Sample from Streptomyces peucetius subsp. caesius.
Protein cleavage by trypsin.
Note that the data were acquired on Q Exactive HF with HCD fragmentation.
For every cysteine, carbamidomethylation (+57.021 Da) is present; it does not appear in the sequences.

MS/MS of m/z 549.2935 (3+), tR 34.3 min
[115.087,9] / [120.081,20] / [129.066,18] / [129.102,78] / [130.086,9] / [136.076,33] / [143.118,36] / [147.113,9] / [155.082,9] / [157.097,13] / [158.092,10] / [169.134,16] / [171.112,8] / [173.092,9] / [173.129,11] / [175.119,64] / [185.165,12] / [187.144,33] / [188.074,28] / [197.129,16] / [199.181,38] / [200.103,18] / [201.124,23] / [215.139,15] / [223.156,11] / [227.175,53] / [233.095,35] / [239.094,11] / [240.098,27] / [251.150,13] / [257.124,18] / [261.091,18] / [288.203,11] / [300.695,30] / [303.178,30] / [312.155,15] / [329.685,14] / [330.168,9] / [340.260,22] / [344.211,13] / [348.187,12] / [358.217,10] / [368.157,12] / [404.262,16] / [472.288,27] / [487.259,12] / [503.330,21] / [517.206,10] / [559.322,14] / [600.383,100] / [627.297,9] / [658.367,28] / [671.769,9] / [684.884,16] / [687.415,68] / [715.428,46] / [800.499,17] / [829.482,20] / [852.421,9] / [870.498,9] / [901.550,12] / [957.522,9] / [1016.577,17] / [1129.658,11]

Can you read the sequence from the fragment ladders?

The precursor at m/z 549.2935 with charge 3+ has a neutral mass of 1644.859 Da.

y series | from C-terminus | start H2O + H+ (19.018):
y1 147.113: +128.095 = K
y3 404.262: +257.149 = maybe E + K, or R + T; order not shown
y4 503.330: +99.068 = V
y5 600.383: +97.053 = P
y6 687.415: +87.032 = S
y7 800.499: +113.084 = L/I
y8 901.550: +101.051 = T
y9 1016.577: +115.027 = D
y10 1129.658: +113.081 = L/I
Last y ion to whole peptide (MH+): 516.21 = an unresolved gap

Reading the b ions from the N-terminus, with a proton (1.007) as the start:
b2 261.091: +260.084 = maybe E + M; order not shown
b4 517.206: +256.115 = perhaps Q + Q

Putting the steps together: <gap 260.084><gap 256.115>LDTLSPV<gap 257.149>K. This is not a full sequence. I and L are not distinguished.

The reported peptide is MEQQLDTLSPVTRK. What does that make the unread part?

260.084: ME, 260.083 by calculation
256.115: QQ, 256.117 by calculation
257.149: TR, 257.149 by calculation
Whole peptide: calculated 1644.851 Da, measured 1644.859.

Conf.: 99%
Interpreted peaks:
ion	m/z
y5	600.38
y1-H2O	129.10
y6	687.42
a2	233.10
y5^2	300.70
y4	503.33
b2	261.09
y7	800.50
y9	1016.58
y12-NH3^2	684.88
y3	404.26
internal LDT-H2O	312.16
y6^2	344.21
y8	901.55
y10	1129.66
b4	517.21
y1	147.11
internal LDT	330.17
y1-NH3	130.09